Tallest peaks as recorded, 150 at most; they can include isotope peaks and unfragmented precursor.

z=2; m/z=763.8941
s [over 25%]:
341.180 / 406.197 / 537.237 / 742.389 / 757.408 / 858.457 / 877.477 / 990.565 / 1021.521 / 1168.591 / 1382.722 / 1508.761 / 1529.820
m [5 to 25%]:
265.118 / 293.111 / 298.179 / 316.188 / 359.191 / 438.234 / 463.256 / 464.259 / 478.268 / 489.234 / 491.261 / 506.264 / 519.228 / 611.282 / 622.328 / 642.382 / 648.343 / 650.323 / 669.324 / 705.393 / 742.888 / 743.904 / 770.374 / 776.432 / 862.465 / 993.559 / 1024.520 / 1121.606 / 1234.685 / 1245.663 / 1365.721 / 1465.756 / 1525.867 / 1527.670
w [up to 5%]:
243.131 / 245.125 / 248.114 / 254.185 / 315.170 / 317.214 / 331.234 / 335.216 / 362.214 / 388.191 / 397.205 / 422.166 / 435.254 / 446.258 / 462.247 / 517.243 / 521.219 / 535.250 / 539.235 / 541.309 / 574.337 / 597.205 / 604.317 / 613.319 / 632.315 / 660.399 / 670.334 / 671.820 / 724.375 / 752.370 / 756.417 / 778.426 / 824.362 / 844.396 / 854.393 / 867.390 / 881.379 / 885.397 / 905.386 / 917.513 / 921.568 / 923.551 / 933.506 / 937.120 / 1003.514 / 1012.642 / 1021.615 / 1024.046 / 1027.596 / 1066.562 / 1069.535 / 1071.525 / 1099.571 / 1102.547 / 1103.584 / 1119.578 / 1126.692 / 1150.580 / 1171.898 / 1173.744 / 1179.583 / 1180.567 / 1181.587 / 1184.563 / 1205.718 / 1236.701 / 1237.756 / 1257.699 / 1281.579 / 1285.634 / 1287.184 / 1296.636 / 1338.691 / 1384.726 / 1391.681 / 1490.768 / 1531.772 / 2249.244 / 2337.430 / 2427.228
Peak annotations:
m/z 877.477: y7+
m/z 990.565: y8+
m/z 406.197: b3+
m/z 537.237: b4+
m/z 1234.685: y10+
m/z 776.432: y6+
m/z 1121.606: y9+
m/z 705.393: y5+
m/z 650.323: b5+
m/z 293.111: b2+
m/z 491.261: y4+
m/z 265.118: a2+
m/z 519.228: b4-H2O+
m/z 622.328: a5+
m/z 632.315: b5-H2O+
m/z 1103.584: y9-H2O+
m/z 1119.578: b9-H2O+
Likeliest peptide: EYLMITAK(+86.04)TGWK
Probability correct: 0.90
Elemental formula: C71H111N15O20S
Matched intensity: 26%
From protein: Hydroxylysine kinase (Hykk, Q5U5V2)
Position in protein: 335-346
Species: Mus musculus
Observed mass: 1525.774 Da

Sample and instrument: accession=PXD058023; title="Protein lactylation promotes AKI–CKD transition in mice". Sample source (organism): Mus musculus. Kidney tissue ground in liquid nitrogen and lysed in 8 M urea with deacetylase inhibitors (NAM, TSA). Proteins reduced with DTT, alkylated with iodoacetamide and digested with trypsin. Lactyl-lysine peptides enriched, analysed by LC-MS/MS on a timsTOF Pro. Recorded for this sample: material: kidney. The proteins were cleaved with trypsin. The measurements were made on timsTOF Pro. Where isotope peaks gave a fragment's charge, it was converted to its singly charged m/z.